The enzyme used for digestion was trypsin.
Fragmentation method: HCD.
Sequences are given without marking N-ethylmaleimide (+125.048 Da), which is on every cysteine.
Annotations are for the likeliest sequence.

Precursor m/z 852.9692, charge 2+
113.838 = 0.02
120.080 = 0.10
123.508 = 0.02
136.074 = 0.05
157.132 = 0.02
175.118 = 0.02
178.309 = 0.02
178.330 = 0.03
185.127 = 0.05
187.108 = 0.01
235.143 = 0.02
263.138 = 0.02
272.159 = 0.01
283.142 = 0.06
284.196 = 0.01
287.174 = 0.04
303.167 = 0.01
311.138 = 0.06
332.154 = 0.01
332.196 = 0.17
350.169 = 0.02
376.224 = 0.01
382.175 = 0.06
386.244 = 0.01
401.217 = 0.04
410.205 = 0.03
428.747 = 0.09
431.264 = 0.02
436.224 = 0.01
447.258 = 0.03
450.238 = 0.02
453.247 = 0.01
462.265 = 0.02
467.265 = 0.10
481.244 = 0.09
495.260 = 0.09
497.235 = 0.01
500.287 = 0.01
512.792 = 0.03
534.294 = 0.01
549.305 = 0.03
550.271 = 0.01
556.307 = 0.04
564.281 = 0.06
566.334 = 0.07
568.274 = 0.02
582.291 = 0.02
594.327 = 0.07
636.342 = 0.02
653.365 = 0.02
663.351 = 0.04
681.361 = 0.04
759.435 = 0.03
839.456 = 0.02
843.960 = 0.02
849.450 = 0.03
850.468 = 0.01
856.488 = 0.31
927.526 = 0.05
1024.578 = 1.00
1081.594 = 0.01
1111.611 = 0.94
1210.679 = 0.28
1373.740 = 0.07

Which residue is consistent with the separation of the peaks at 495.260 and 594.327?
The gap equals 99.067 and corresponds to valine (V), which has a residue mass of 99.068.

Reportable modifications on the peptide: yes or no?
None to report.

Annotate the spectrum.
y1 175.118, y4 462.265, y7 759.435, y8 856.488, y8²⁺ 428.747, y9 927.526, y10 1024.578, y10²⁺ 512.792, y11 1111.611, y11²⁺ 556.307, y12 1210.679, y13 1373.740, b2 185.127, b3 332.196, b4 495.260, b5 594.327, b6 681.361, b8 849.450, y8-NH3 839.456, b6-H2O 663.351, a2 157.132, a4 467.265, a5 566.334, a6 653.365, p-H2O²⁺ 843.960, VS internal 187.108, YV-CO internal 235.143, YV internal 263.138, FY-CO internal 283.142, FY internal 311.138, YVS internal 350.169, AFY internal 382.175, FYV internal 410.205, AFYV internal 481.244, FYVS internal 497.235, F immonium 120.080, Y immonium 136.074

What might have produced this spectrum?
{"LAFYVSPAPPSLSSLR": "firm"}